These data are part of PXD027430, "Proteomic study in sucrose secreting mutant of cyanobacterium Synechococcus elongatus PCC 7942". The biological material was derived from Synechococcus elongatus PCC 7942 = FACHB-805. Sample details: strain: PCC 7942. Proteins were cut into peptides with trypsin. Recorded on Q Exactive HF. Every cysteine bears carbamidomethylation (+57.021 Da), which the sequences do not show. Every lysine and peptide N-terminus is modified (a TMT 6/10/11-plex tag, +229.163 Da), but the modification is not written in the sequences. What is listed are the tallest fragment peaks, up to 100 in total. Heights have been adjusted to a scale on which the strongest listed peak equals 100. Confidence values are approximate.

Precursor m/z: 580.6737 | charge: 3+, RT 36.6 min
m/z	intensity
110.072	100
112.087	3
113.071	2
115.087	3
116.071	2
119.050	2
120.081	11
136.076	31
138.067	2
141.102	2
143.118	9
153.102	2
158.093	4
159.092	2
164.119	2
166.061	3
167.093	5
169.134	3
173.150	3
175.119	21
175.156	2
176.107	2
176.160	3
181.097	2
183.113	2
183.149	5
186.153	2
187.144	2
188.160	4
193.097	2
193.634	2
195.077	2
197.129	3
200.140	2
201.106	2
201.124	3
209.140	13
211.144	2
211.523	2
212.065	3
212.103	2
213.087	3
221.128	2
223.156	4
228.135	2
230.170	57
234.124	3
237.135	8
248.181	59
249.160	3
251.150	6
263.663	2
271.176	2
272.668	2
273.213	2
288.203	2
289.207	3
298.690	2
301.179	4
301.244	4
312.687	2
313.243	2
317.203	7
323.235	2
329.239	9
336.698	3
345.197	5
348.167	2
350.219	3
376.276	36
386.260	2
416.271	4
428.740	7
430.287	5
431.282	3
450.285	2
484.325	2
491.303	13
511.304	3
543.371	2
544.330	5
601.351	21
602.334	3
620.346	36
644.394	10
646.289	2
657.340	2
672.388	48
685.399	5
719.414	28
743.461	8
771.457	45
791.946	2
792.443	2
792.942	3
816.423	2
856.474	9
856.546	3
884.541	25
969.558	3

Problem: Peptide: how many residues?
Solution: It contains 12 residues.

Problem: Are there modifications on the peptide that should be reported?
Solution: No, there is none to report.

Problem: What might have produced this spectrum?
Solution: {"VSQGAVLHVEDK": "firm"}

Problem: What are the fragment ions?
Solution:
y1: 376.276
y2: 491.303
y3: 620.346
y4: 719.414
y5: 856.474
y5^2+: 428.740
y6: 969.558
b1: 329.239
b2: 416.271
b3: 544.330
b4: 601.351
b5: 672.388
b6: 771.457
b7: 884.541
b8^2+: 511.304
y3-H2O: 602.334
a1: 301.244
a5: 644.394
a6: 743.461
a7: 856.546
HV-CO internal: 209.140
LH-CO internal: 223.156
GAV internal: 228.135
HV internal: 237.135
LH internal: 251.150
VLH internal: 350.219
imm(H): 110.072
intact tag: 230.170

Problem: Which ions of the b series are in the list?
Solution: b1, b2, b3, b4, b5, b6, b7 and b8.

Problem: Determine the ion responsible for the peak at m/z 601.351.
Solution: For m/z 601.351, the assignment is b4: the first 4 residues (VSQG), charge 1+.